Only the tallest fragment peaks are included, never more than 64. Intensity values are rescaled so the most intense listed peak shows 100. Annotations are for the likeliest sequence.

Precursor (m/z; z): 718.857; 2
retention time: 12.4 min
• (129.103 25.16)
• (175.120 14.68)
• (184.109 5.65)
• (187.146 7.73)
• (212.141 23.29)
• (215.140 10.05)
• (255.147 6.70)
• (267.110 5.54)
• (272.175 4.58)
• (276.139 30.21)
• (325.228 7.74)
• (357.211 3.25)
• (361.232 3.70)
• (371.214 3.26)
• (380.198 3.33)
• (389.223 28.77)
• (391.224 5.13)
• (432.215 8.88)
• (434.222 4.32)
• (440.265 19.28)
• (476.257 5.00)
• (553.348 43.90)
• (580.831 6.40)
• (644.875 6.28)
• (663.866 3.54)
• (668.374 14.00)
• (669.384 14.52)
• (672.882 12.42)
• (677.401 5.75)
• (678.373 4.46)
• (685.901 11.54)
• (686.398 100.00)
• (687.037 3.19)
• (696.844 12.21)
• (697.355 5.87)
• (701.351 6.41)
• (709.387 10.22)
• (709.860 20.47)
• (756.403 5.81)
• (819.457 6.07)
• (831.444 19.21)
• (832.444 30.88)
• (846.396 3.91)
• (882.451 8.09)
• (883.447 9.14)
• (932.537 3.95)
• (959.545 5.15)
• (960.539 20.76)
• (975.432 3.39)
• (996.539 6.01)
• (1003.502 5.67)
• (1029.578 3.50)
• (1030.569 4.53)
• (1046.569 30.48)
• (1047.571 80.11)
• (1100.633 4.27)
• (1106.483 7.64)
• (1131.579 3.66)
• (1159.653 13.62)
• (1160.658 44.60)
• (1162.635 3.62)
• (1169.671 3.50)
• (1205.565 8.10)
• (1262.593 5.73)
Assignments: parent-18^2 = 709.860; y1 = 175.120; b2 = 215.140; y8^2 = 432.215; y11-17 = 1205.565; a2 = 187.146; y10-17 = 1106.483; b12 = 1262.593; b9 = 1003.502; y4 = 434.222; y8-17 = 846.396; y9-17 = 975.432
ID: TLVMEGRSEGAMR
Confidence: 0.90
Mods: none; Theoretical neutral mass: 1435.6912 Da; Matched intensity: 12%; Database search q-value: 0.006
Probable second peptide in the scan: M(ox)KISKYDLPAPR (2+, m/z 717.90): y2 = 272.175; b2 = 276.139; b3 = 389.223; y4 = 440.265; b4 = 476.257; y5 = 553.348; y6 = 668.374; y7 = 831.444; b7 = 882.451; y9 = 1046.569; y10 = 1159.653

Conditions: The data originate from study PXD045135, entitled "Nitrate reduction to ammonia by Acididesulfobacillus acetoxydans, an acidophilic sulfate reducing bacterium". The sample under study is from Acididesulfobacillus acetoxydans. Conditions of this sample: strain: DSM 29876; material: cells; medium: anoxic basal medium with glycerol and yeast extract; time: mid-exponential phase; treatment: sulfate as electron acceptor (20 mM sulfate). The digesting enzyme was trypsin. Acquisition: HCD on Orbitrap Exploris 480.